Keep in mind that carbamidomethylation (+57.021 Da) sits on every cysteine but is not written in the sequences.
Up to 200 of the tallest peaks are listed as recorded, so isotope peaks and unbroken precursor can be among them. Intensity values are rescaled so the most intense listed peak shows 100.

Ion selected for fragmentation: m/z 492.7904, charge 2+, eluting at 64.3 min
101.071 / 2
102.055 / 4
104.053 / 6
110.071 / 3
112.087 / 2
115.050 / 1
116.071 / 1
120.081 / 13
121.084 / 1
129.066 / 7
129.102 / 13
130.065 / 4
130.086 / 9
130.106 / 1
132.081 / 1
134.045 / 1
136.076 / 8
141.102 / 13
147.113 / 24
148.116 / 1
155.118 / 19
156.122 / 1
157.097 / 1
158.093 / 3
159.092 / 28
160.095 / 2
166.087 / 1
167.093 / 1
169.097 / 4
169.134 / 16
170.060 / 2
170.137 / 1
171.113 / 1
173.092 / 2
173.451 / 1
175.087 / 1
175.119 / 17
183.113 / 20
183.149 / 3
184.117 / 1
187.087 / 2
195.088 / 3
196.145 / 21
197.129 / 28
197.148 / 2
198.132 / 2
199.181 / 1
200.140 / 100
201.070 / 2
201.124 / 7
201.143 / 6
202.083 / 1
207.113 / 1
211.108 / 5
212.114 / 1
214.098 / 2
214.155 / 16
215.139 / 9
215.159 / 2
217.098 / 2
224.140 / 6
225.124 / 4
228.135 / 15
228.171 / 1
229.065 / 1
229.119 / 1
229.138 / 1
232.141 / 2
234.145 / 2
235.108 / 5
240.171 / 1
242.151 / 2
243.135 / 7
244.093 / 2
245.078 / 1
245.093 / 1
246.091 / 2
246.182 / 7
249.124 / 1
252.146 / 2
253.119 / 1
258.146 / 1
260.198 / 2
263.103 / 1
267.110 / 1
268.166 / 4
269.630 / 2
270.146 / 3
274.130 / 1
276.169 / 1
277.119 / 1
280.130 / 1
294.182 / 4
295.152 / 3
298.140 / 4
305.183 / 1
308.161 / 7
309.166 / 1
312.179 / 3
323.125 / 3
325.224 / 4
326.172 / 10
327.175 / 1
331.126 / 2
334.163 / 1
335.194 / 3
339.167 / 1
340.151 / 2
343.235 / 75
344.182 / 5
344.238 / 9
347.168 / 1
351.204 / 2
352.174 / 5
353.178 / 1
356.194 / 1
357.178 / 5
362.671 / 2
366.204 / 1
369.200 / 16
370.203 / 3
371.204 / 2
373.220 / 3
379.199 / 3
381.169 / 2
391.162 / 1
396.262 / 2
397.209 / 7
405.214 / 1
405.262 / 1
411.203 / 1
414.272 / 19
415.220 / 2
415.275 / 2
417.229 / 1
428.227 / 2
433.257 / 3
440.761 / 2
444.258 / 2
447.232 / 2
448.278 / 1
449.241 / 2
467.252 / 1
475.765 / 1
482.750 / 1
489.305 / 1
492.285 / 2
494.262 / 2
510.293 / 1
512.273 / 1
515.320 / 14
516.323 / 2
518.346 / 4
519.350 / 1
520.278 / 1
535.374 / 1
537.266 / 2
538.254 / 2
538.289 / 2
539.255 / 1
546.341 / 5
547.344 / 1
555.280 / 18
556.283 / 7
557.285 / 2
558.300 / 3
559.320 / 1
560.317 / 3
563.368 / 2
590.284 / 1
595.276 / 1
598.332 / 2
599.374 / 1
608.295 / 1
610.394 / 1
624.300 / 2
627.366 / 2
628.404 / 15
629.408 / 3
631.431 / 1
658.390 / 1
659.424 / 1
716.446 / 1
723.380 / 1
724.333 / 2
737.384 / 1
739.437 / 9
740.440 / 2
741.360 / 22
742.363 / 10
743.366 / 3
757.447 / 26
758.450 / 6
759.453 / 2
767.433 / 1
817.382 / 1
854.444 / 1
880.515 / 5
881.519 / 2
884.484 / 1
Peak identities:
102.055	immonium E
129.102	y1-H2O
130.086	y1-NH3
130.106	y1-H2O isotope
147.113	y1
148.116	y1 isotope
200.140	a2
201.143	a2 isotope
211.108	b2-NH3
212.114	b2-NH3 isotope
228.135	b2
228.171	y2-H2O
246.182	y2
268.166	int. APV
270.146	int. TAP
325.224	y3-H2O
326.172	int. ELT-H2O
327.175	int. ELT-H2O isotope
339.167	b3-H2O
340.151	b3-NH3
343.235	y3
344.182	int. ELT
344.238	y3 isotope
357.178	b3
396.262	y4-H2O
414.272	y4
415.220	int. ELTA
415.275	y4 isotope
515.320	y5
516.323	y5 isotope
610.394	y6-H2O
628.404	y6
629.408	y6 isotope
739.437	y7-H2O
740.440	y7-H2O isotope
757.447	y7
758.450	y7 isotope
759.453	y7 2nd isotope
Proposed peptides:
1. NIELTAPVK (99%)
Modifications: none; Molecular formula: C44H77N11O14; Monoisotopic mass: 983.5651 Da; Precursor mass error: +1.1 ppm; Backbone bonds with an ion: 7 of 8; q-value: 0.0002; From protein: Molybdopterin oxidoreductase (HMPREF0397_0781, D5RC46); Position in protein: 84-92; Precursor neutral mass: 983.566 Da; Residues the ladder does not order: N1-I2

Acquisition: Material from Fusobacterium nucleatum subsp. nucleatum ATCC 23726 was analysed. Experimental condition: strain: ATCC 23726; material: cells; genome: NZ_CP028109.1. Proteins were digested with trypsin. The mass spectrometer used was Orbitrap Fusion, with HCD as the fragmentation method.